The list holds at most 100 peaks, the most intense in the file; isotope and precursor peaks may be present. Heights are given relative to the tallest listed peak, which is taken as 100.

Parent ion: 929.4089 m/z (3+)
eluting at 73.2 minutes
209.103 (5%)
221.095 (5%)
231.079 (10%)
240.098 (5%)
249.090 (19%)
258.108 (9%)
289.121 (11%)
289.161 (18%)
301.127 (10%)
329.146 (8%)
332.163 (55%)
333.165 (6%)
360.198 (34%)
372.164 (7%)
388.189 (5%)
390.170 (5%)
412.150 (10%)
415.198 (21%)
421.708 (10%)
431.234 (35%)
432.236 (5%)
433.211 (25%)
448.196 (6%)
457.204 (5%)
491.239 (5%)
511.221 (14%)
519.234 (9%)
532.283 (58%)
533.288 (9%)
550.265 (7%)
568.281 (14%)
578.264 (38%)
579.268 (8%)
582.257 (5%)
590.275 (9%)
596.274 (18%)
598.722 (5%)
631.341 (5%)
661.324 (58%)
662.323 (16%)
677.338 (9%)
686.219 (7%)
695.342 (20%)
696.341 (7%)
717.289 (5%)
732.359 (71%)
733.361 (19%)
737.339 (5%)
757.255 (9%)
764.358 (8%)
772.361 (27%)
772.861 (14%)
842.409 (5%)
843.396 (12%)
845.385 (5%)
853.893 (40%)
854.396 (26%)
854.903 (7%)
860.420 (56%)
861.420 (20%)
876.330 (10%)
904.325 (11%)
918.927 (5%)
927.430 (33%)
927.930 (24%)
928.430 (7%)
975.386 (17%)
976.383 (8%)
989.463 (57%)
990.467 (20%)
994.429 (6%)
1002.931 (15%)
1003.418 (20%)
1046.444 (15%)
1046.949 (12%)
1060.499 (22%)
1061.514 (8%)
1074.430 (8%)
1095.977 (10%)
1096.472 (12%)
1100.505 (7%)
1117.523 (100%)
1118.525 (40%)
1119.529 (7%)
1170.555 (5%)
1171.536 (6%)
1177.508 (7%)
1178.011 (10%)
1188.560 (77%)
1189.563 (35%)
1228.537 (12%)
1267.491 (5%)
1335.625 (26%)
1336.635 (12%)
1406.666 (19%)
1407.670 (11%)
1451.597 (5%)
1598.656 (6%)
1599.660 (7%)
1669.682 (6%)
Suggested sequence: AIM[+15.9949]TYVSC[+47.9847]FYHAFAGAEQAETAANR
Estimated probability: 90%
Mods: oxidation on M3 and trioxidation on C8
Formula: C120H176N32O41S2
Error: -2.3 ppm
Order not shown by the fragments: A1-M3, N24-R25
Fragment annotation:
* 209.103 = internal HA
* 221.095 = internal M[+15.9949]T-CO
* 231.079 = internal M[+15.9949]T-H2O
* 240.098 = internal EQ-H2O
* 249.090 = internal M[+15.9949]T
* 258.108 = internal EQ
* 289.161 = y2+
* 301.127 = internal YH
* 329.146 = internal AEQ
* 332.163 = b3+
* 333.165 = b3+ M+1
* 360.198 = y3+
* 372.164 = internal YHA
* 412.150 = internal M[+15.9949]TY
* 415.198 = b4-H2O+
* 421.708 = y8-H2O++
* 431.234 = y4+
* 432.236 = y4+ M+1
* 433.211 = b4+
* 448.196 = internal FYH
* 511.221 = internal M[+15.9949]TYV
* 519.234 = internal FYHA
* 532.283 = y5+
* 533.288 = y5+ M+1
* 568.281 = a5+
* 578.264 = b5-H2O+
* 579.268 = b5-H2O+ M+1
* 596.274 = b5+
* 631.341 = b6-CH4SO+
* 661.324 = y6+
* 662.323 = y6+ M+1
* 677.338 = b6-H2O+
* 695.342 = b6+
* 696.341 = b6+ M+1
* 717.289 = b12-H2O++
* 732.359 = y7+
* 733.361 = y7+ M+1
* 764.358 = b7-H2O+
* 772.361 = y15++
* 772.861 = y15++ M+1
* 842.409 = y8-H2O+
* 843.396 = y8-NH3+
* 845.385 = y16-NH3++
* 853.893 = y16++
* 854.396 = y16++ M+1
* 854.903 = y16++ M+2
* 860.420 = y8+
* 861.420 = y8+ M+1
* 927.430 = y17++
* 927.930 = y17++ M+1
* 928.430 = y17++ M+2
* 989.463 = y9+
* 990.467 = y9+ M+1
* 1002.931 = y18++
* 1046.444 = y19++
* 1046.949 = y19++ M+1
* 1060.499 = y10+
* 1095.977 = y20++
* 1096.472 = y20++ M+1
* 1100.505 = y11-NH3+
* 1117.523 = y11+
* 1118.525 = y11+ M+1
* 1119.529 = y11+ M+2
* 1170.555 = y12-H2O+
* 1171.536 = y12-NH3+
* 1177.508 = y21++
* 1178.011 = y21++ M+1
* 1188.560 = y12+
* 1189.563 = y12+ M+1
* 1335.625 = y13+
* 1336.635 = y13+ M+1
* 1406.666 = y14+
* 1407.670 = y14+ M+1
* 1451.597 = b12+
* 1598.656 = b13+
* 1599.660 = b13+ M+1
* 1669.682 = b14+

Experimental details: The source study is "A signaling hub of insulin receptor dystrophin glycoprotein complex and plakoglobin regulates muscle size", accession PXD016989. The sample comes from Mus musculus. Anion exchange (Resource Q) peak fraction of mouse muscle plakoglobin complexes; SDS-PAGE, in-gel reduction, carbamidomethylation, trypsin digestion; C18 reverse-phase nanoLC, Q Exactive Plus, positive mode, top-10 HCD. Sample conditions: extract: anion exchange (Resource Q) protein complex fraction, SDS-PAGE lane in-gel digest. The protease used was trypsin. Fragmentation mode: HCD.